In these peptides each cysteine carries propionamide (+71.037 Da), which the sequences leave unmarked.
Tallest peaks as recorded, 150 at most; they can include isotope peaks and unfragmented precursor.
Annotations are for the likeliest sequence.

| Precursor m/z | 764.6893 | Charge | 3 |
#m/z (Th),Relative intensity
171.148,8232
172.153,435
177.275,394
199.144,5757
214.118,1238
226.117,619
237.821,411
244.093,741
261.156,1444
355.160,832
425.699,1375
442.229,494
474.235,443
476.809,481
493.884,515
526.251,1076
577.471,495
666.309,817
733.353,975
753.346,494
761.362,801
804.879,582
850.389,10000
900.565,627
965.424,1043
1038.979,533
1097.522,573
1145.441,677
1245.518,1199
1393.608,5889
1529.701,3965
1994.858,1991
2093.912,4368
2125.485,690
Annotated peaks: 261.16 (y2 +NK), 666.31 (y5 +FEE), 753.35 (y6 +S), 850.39 (y7 +P), 425.70 (y7²⁺), 965.42 (y8 +D), 1393.61 (y12), 761.36 (y13²⁺ +K), 1994.86 (y17), 2093.91 (y18 +V), 199.14 (b2 +VV), 804.88 (b15-H2O²⁺), 171.15 (a2), 214.12 (internal VN), 244.09 (internal NE), 442.23 (internal VVNE), 172.15 (a2 13C)
Match: VVVNEDDKPTTEDPSFEENK, probability 90%
Error: +0.9 ppm | Share of listed intensity explained: 76% | Bonds covered: 9 of 19 | Source protein: TonB-dependent receptor plug domain-containing protein (Fjoh_5034, A5F9T0) | Location: 82-101 | Species: Flavobacterium johnsoniae | Measured neutral mass: 2291.046 Da | Order not fixed by the main ion series: N4-D7, P9-E12, F16-E18, N19-K20

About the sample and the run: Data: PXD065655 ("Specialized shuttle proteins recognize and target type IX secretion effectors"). Sample: Flavobacterium johnsoniae. Cells cross-linked with DSSO, lysed in DDM, anti-GFP agarose pull-down, short SDS-PAGE stacking, in-gel trypsin digest; nanoLC C18 50 cm, Q Exactive Plus, data-dependent top-10 HCD, label-free quantification. Digestion enzyme: trypsin. Data acquired on Q Exactive Plus. Multiply charged fragments may be listed at their singly charged m/z, since the data were charge-deconvoluted.